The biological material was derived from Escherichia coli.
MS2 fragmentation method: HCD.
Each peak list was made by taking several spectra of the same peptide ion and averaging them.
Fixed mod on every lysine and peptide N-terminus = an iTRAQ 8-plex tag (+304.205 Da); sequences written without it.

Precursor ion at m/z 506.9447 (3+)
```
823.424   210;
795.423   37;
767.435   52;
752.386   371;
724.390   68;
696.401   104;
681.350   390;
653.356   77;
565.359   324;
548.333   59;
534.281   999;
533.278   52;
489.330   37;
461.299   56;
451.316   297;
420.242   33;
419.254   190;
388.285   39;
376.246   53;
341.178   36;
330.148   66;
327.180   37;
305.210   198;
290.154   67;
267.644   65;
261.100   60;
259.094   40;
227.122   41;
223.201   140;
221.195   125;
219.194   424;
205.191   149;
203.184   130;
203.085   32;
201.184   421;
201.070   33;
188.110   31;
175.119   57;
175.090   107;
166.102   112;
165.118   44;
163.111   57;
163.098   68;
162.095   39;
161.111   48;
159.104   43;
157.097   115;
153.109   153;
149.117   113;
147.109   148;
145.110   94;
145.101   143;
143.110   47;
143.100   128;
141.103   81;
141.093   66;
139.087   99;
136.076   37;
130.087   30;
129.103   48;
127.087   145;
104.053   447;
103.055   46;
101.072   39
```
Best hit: NDFAAMNK - near certain
Modifications: only the fixed ones; Explained intensity: 50%; Cleavages seen: 7 of 7; From protein: RutC family protein YoaB (yoaB, P0AEB7); Organism: Escherichia coli
Identified fragments:
104.053 M immonium
175.090 AM-CO internal
203.085 AM internal
290.154 FAA internal
305.210 cleaved tag
419.254 b1+
451.316 y1+
534.281 b2+
548.333 y2-NH3+
565.359 y2+
653.356 a3+
681.350 b3+
696.401 y3+
724.390 a4+
752.386 b4+
767.435 y4+
795.423 a5+
823.424 b5+